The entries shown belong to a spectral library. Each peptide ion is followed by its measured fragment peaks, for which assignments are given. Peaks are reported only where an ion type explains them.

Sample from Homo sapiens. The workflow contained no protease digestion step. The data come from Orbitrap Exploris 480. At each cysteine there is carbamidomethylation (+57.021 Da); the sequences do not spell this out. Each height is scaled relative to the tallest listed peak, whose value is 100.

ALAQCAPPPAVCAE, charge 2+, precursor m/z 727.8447
(1076.562 37) = b11
(977.486 37) = b10
(911.437 15) = y9
(840.393 100) = y8
(809.389 14) = b8
(743.341 37) = y7
(712.344 19) = b7
(646.287 13) = y6
(615.297 39) = b6
(544.255 13) = b5
(379.129 52) = y3
(219.098 34) = y2
(148.061 33) = y1
(133.043 34) = imm. C(cam)
Estimated probability: 0.99

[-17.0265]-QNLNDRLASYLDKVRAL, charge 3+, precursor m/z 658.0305
(1386.676 11) = b12
(1271.642 6) = b11
(1158.558 35) = b10
(1064.616 11) = y9
(995.491 35) = b9
(977.479 18) = b9-H2O
(908.459 16) = b8
(837.423 13) = b7
(817.456 11) = y14^2
(814.518 32) = y7
(724.339 15) = b6
(702.917 6) = y12^2
(701.434 70) = y6
(652.358 27) = prec-NH3^3
(652.025 11) = prec-H2O^3
(586.406 23) = y5
(532.809 9) = y9^2
(498.247 6) = b9^2
(458.309 21) = y4
(407.762 17) = y7^2
(362.674 6) = b6^2
(359.241 7) = y3
(351.218 10) = y6^2
(293.707 16) = y5^2
(136.076 100) = imm. Y
(101.071 23) = imm. Q
Estimated probability: 0.90

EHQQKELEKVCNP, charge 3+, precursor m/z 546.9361
(762.365 25) = b12^2
(753.862 21) = b12-NH3^2
(753.364 14) = b12-H2O^2
(705.347 10) = b11^2
(696.846 13) = b11-H2O^2 M+1
(696.342 12) = b11-H2O^2
(625.332 7) = b10^2
(616.324 9) = b10-H2O^2
(541.599 25) = prec-NH3^3 M+1
(541.264 13) = prec-NH3^3
(540.937 14) = prec-H2O^3
(503.237 10) = b8-NH3^2
(381.681 6) = b6-H2O^2
(267.109 18) = b2
(249.099 13) = b2-H2O
(133.043 8) = imm. C(cam)
(116.071 100) = y1
(110.071 13) = imm. H
(102.055 9) = a1
Estimated probability: 0.99